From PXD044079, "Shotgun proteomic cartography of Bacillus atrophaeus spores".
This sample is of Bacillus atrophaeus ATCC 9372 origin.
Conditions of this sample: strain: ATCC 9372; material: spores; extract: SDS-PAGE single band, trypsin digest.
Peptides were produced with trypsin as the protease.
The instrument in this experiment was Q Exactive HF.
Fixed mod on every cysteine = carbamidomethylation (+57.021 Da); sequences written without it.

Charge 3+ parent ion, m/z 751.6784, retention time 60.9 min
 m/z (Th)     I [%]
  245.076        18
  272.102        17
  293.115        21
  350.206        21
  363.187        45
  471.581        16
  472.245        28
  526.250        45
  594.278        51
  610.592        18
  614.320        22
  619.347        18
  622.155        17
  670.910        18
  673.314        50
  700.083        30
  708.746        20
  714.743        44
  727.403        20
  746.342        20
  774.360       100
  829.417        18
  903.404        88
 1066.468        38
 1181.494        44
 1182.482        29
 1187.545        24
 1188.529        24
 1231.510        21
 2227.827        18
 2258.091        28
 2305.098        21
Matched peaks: 245.076 -> int(DE), 363.187 -> y(3), 472.245 -> b(8)++, 526.250 -> y(4), 594.278 -> b(10)++, 614.320 -> b(5), 673.314 -> y(5), 727.403 -> b(6), 774.360 -> y(6), 903.404 -> y(7), 1066.468 -> y(8), 1181.494 -> y(9), 1187.545 -> b(10)
Top candidate: KNKNELTDEDYETFYSEK, probability 99%
Modifications: none
Chemical formula: C98H145N23O38
Calculated monoisotopic mass: 2252.0121 Da
Precursor error: +0.6 ppm
Backbone bonds with an ion: 10 of 17
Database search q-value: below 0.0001
From protein: Chaperone protein HtpG (htpG, A0ABN3ZK14)
Species: Bacillus atrophaeus
Stretches of unproven order: K1-E5, T7-D8, S16-K18